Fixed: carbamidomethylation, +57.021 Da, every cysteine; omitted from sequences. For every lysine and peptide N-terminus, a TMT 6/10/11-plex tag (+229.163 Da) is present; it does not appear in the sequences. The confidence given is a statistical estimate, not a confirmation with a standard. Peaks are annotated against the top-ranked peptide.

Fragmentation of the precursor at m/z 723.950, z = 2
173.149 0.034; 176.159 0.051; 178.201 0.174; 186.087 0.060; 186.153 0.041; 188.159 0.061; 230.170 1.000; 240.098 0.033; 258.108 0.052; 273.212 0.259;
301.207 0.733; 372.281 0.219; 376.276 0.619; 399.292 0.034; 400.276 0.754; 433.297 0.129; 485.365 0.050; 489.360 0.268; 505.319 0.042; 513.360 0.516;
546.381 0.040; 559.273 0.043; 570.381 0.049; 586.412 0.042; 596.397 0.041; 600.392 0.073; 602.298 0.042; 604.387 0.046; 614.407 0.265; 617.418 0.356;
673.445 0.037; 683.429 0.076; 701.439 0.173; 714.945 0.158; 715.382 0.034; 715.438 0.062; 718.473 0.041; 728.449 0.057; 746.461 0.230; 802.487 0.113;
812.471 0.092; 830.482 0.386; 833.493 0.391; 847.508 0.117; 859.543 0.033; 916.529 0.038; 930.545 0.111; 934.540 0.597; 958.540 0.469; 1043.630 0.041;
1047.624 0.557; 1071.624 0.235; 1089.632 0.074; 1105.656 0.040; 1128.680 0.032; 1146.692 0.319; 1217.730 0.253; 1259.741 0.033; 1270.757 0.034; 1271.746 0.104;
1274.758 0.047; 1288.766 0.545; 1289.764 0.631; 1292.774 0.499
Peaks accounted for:
tag ion 230.170
internal-EQ-H2O 240.098
internal-EQ 258.108
a1 273.212
b1 301.207
a2 372.281
y1 376.276
b2 400.276
a3 485.365
y2 489.360
b3 513.360
a4 586.412
b4-H2O 596.397
y3-NH3 600.392
b4 614.407
y3 617.418
a5 673.445
b5-H2O 683.429
b5 701.439
precursor-H2O++ 714.945
precursor-NH3++ 715.438
y4-H2O 728.449
y4 746.461
a6 802.487
b6-H2O 812.471
b6 830.482
y5 833.493
y6-H2O 916.529
a7 930.545
y6 934.540
b7 958.540
a8 1043.630
y7 1047.624
b8 1071.624
y8-H2O 1128.680
y8 1146.692
Candidates:
  AVLTSEQLK (0.99)
PTMs: only the fixed ones | Elemental formula: C59[13C]8H117N13[15N]2O19 | Calculated monoisotopic mass: 1445.8859 Da | From protein: Histidine--tRNA ligase, mitochondrial (Hars2, Q99KK9) | Protein positions: 38-46 | Protein's organism: Mus musculus | Precursor neutral mass: 1445.885 Da | Order taken from the database: none

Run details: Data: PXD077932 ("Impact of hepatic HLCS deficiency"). The sample was taken from Mus musculus. Sample conditions: run type: fraction series; material: liver; genotype: Hlcs floxed; time: 24 h fasted; tmt mix: eGFP-injected control and iCre-injected Hlcs liver knockout; fraction: 7. Enzyme: trypsin. Fragmentation by HCD; spectra measured on Orbitrap Fusion Lumos.